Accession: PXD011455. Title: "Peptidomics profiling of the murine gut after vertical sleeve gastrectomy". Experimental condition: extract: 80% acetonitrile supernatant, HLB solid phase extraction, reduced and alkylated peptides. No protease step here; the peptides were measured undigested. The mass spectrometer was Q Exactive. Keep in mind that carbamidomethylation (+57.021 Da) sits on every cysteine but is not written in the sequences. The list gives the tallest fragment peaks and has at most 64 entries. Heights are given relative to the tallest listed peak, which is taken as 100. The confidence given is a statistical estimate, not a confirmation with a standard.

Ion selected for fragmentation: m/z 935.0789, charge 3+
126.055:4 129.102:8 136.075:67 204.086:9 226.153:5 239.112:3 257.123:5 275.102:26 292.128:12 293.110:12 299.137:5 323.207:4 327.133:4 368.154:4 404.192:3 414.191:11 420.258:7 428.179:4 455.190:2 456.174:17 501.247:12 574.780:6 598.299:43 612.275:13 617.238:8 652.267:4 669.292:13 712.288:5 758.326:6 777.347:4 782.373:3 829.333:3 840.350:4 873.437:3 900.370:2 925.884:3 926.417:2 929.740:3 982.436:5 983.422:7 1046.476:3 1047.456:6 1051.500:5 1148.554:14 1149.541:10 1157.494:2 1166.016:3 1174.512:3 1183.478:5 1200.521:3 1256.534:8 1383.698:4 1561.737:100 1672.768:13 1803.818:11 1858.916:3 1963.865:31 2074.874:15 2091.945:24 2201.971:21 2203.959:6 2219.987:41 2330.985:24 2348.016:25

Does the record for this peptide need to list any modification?
Yes, this peptide carries acetylation on the N-terminus.

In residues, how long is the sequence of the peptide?
Peptide length = 22 residues.

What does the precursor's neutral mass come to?
The value is 2802.215 Da, the product of (m/z − 1.00728) and 3.

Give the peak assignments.
404.192 -> y3+, 501.247 -> y4+, 598.299 -> y5+, 758.326 -> y6+, 1051.500 -> y9+, 1148.554 -> y10+, 574.780 -> y10++, 1561.737 -> y13+, 1803.818 -> y15+, 1963.865 -> y16+, 982.436 -> y16++, 2091.945 -> y17+, 1046.476 -> y17++, 2219.987 -> y18+, 2348.016 -> y19+, 1174.512 -> y19++, 293.110 -> b2+, 456.174 -> b3+, 712.288 -> b5+, 840.350 -> b6+, 1200.521 -> b19++, 1672.768 -> y14-NH3+, 2074.874 -> y17-NH3+, 2330.985 -> y19-NH3+, 1166.016 -> y19-NH3++, 275.102 -> b2-H2O+, 428.179 -> a3+, 226.153 -> internal PK, 257.123 -> internal QQ, 292.128 -> internal YQ, 299.137 -> internal YY-CO, 323.207 -> internal PPK, 327.133 -> internal YY, 414.191 -> internal PCR, 420.258 -> internal PPPK, 455.190 -> internal YYQ, 136.075 -> immonium Y

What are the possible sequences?
- (+42.01)-SYYQQQCNQPCRPPPVCPPPKC [99%]

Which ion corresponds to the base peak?
Peak at m/z 1561.737, assigned y13+: the last 13 residues (PCRPPPVCPPPKC), charge 1+.

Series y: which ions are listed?
y3, y4, y5, y6, y9, y10, y13, y15, y16, y17, y18 and y19.

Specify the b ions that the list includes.
b2, b3, b5, b6 and b19.

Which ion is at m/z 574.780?
Ion: y10++. m/z: 574.780. Corresponds to the last 10 residues (PPPVCPPPKC), charge 2+.